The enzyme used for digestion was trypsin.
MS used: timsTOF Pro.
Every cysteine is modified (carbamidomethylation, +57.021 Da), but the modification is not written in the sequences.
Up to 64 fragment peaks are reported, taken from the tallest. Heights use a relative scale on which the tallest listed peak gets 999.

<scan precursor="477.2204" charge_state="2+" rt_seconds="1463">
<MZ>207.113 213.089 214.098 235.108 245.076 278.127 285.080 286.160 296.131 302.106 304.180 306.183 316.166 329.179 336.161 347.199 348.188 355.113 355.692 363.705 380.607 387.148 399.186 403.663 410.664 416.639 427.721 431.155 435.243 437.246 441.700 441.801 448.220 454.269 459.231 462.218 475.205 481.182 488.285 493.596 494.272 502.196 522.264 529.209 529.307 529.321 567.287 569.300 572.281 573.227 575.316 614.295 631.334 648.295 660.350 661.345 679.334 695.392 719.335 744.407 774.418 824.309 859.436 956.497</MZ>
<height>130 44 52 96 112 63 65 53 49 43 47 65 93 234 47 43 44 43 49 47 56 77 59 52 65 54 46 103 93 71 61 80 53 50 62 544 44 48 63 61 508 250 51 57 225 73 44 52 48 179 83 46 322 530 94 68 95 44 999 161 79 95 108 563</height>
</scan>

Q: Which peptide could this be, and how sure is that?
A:
1. AYAWDEAK	0.99

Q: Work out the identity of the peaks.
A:
* 207.113 = a2+
* 235.108 = b2+
* 329.179 = y3-H2O+
* 347.199 = y3+
* 431.155 = internal-WDE
* 441.700 = y7++
* 462.218 = y4+
* 648.295 = y5+
* 719.335 = y6+